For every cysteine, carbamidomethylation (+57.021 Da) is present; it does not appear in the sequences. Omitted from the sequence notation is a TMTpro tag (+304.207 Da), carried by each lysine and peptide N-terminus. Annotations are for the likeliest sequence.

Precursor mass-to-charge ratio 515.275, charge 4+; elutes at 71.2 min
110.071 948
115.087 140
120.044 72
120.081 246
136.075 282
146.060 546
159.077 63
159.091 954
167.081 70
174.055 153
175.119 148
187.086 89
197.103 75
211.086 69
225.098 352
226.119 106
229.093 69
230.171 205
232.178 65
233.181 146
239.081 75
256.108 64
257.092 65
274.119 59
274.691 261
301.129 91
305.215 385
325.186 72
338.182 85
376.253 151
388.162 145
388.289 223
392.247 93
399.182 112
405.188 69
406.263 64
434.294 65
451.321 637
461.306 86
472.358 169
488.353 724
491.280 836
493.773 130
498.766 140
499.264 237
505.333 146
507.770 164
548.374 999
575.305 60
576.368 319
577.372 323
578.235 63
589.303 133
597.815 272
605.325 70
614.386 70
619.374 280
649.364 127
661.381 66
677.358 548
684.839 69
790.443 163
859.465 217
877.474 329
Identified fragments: 110.071 imm(H) | 136.075 imm(Y) | 159.091 imm(W) | 197.103 internal SH-CO | 225.098 internal SH | 274.691 y2 2+ | 301.129 internal HY | 305.215 cleaved tag | 338.182 internal LSH | 376.253 b1 | 388.162 internal SHY | 434.294 y1-NH3 | 451.321 y1 | 491.280 b2 | 498.766 b6-H2O 2+ | 507.770 b6 2+ | 548.374 y2 | 589.303 b7 2+ | 649.364 a3 | 677.358 b3 | 790.443 b4 | 859.465 b5-H2O | 877.474 b5
Peptide call: ADWLSHYWM[Oxidation]PK
Conf.: 99%
Mods: oxidation on M9
Theoretical neutral mass: 2057.0690 Da
Observed mass: 2057.071 Da
Order not fixed by the main ion series: W8-M9

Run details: Sample origin: Homo sapiens. Sample conditions: material: cells. The proteins had been digested by trypsin. Dissociation method: HCD.